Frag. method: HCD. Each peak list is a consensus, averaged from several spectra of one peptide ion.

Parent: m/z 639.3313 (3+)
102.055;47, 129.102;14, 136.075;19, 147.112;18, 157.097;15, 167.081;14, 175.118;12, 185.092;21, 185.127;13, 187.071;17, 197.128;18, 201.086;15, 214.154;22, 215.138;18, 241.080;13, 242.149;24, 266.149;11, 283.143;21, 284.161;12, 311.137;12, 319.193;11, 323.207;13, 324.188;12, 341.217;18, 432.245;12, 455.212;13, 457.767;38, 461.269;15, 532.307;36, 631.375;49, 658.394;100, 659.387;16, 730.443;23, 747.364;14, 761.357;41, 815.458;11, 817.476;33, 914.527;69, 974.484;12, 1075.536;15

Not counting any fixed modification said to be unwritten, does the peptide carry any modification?
Yep: oxidation on C6.

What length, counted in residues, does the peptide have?
It contains 18 residues.

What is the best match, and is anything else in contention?
#1 QIVLNC(ox)GEEPSVVANTVK (0.99)

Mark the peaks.
imm(E) 102.06
y1-18 129.10
y1 147.11
internal PS-28 157.10
internal PS-18 167.08
internal PS 185.09
internal GE 187.07
a2 214.15
b2 242.15
internal PSV-18 266.15
internal PSV 284.16
b3-18 323.21
b3-17 324.19
b3 341.22
y9^2 457.77
y4 461.27
y5 532.31
y6 631.38
y7 730.44
y8 817.48
y9 914.53

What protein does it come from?
Chaperonin GroEL (groEL, P0A6F5), residues 453 to 470.

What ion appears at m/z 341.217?
m/z 341.217 corresponds to b3, i.e. the first 3 residues (QIV), charge 1+.